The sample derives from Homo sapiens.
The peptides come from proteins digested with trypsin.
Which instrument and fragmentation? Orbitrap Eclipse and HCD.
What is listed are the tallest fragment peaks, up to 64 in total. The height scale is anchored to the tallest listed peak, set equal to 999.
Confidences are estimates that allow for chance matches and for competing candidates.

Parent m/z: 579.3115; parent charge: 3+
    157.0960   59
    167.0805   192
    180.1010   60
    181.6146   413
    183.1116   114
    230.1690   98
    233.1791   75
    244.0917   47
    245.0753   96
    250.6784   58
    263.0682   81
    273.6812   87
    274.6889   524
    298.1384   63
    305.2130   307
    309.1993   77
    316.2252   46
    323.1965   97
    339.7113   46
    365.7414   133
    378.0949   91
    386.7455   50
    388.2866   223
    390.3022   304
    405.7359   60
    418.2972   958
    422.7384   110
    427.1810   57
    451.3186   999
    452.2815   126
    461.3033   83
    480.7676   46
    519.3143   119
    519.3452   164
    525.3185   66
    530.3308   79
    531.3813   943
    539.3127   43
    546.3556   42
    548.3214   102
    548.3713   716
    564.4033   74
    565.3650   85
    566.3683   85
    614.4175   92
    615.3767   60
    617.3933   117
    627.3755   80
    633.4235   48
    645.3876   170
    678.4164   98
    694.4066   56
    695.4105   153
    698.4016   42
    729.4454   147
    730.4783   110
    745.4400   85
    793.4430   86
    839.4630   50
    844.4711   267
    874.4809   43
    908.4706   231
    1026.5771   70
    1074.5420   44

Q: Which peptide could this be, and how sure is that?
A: [+304.2071]-ILM[+15.9949]DDLS[+79.9663]PK[+304.2071] - 99%

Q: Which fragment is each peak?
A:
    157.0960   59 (n/a)
    167.0805   192 (n/a)
    180.1010   60 (n/a)
    181.6146   413 (n/a)
    183.1116   114 (n/a)
    230.1690   98 (n/a)
    233.1791   75 (n/a)
    244.0917   47 (n/a)
    245.0753   96 (n/a)
    250.6784   58 (n/a)
    263.0682   81 (int M[+15.9949]D)
    273.6812   87 (n/a)
    274.6889   524 (y2++)
    298.1384   63 (n/a)
    305.2130   307 (whole tag)
    309.1993   77 (y3-H3PO4++)
    316.2252   46 (n/a)
    323.1965   97 (n/a)
    339.7113   46 (n/a)
    365.7414   133 (y4-H3PO4++)
    378.0949   91 (int M[+15.9949]DD)
    386.7455   50 (n/a)
    388.2866   223 (n/a)
    390.3022   304 (a1)
    405.7359   60 (n/a)
    418.2972   958 (b1)
    422.7384   110 (n/a)
    427.1810   57 (n/a)
    451.3186   999 (y1)
    452.2815   126 (n/a)
    461.3033   83 (n/a)
    480.7676   46 (y6-H3PO4++)
    519.3143   119 (n/a)
    519.3452   164 (n/a)
    525.3185   66 (n/a)
    530.3308   79 (n/a)
    531.3813   943 (b2)
    539.3127   43 (n/a)
    546.3556   42 (n/a)
    548.3214   102 (n/a)
    548.3713   716 (y2)
    564.4033   74 (n/a)
    565.3650   85 (n/a)
    566.3683   85 (n/a)
    614.4175   92 (b3-CH4SO)
    615.3767   60 (n/a)
    617.3933   117 (y3-H3PO4)
    627.3755   80 (n/a)
    633.4235   48 (n/a)
    645.3876   170 (n/a)
    678.4164   98 (b3)
    694.4066   56 (n/a)
    695.4105   153 (n/a)
    698.4016   42 (n/a)
    729.4454   147 (b4-CH4SO)
    730.4783   110 (y4-H3PO4)
    745.4400   85 (n/a)
    793.4430   86 (b4)
    839.4630   50 (n/a)
    844.4711   267 (b5-CH4SO)
    874.4809   43 (n/a)
    908.4706   231 (b5)
    1026.5771   70 (n/a)
    1074.5420   44 (n/a)

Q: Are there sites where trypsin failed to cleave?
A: None present.

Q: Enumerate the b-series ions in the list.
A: b1, b2, b3, b4 and b5.

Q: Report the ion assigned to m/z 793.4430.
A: Ion b4 is the peak at m/z 793.4430: the first 4 residues (ILMD), charge 1+.